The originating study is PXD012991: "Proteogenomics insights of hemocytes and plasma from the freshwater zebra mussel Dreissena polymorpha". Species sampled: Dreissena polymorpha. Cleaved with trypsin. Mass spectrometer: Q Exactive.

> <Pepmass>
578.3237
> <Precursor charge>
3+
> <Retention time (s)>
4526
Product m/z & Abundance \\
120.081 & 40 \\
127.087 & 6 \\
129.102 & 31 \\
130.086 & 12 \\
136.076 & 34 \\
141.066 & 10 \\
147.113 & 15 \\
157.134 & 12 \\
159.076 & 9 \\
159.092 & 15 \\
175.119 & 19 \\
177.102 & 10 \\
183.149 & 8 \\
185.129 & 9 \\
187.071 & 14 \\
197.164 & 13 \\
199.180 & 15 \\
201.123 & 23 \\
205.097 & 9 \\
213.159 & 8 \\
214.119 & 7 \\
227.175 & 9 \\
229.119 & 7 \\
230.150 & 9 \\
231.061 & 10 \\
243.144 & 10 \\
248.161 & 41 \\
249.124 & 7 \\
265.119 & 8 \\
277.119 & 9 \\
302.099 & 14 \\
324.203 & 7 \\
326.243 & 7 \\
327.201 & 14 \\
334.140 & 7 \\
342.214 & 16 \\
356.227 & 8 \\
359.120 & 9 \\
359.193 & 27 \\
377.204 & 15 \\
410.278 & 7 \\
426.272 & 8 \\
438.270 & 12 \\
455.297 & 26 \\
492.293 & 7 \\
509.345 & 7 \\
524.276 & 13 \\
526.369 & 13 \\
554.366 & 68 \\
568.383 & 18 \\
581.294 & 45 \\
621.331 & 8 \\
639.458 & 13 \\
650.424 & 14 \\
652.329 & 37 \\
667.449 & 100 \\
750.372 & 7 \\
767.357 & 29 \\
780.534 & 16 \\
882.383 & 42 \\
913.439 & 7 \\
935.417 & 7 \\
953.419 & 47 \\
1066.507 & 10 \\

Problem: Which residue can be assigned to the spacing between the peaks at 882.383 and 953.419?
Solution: Spacing 71.036 -> alanine (A), residue mass 71.037.

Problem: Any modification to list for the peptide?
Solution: No reportable modification.

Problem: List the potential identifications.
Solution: KNVLVLLADDAGFETK
ID confidence: almost certain, 99%
Alternatives: n/a

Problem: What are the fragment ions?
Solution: 147.113 is y1, 248.161 is y2, 377.204 is y3, 524.276 is y4, 581.294 is y5, 652.329 is y6, 767.357 is y7, 882.383 is y8, 953.419 is y9, 1066.507 is y10, 243.144 is b2, 342.214 is b3, 455.297 is b4, 554.366 is b5, 667.449 is b6, 780.534 is b7, 129.102 is y1-H2O, 130.086 is y1-NH3, 230.150 is y2-H2O, 359.193 is y3-H2O, 935.417 is y9-H2O, 324.203 is b3-H2O, 438.270 is b4-NH3, 650.424 is b6-NH3, 526.369 is a5, 639.458 is a6, 157.134 is int(LA-CO), 159.076 is int(AD-CO), 177.102 is int(GF-CO), 185.129 is int(LA), 187.071 is int(AD), 199.180 is int(LL-CO), 205.097 is int(GF), 213.159 is int(VL), 214.119 is int(NV), 227.175 is int(LL), 231.061 is int(DD), 249.124 is int(FE-CO), 277.119 is int(FE), 302.099 is int(ADD), 326.243 is int(LVL), 327.201 is int(NVL), 334.140 is int(GFE), 359.120 is int(DDAG), 426.272 is int(NVLV), 120.081 is immonium F

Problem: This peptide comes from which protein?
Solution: Sulfatase N-terminal domain-containing protein (DPMN_027439, A0A9D4RDG2), residues 23 to 38.

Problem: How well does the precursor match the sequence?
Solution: Theoretical m/z 578.3208; mass error +4.9 ppm.

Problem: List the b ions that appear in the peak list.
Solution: b2, b3, b4, b5, b6 and b7.

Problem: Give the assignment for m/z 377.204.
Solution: It is y3 at m/z 377.204: the last 3 residues (ETK), charge 1+.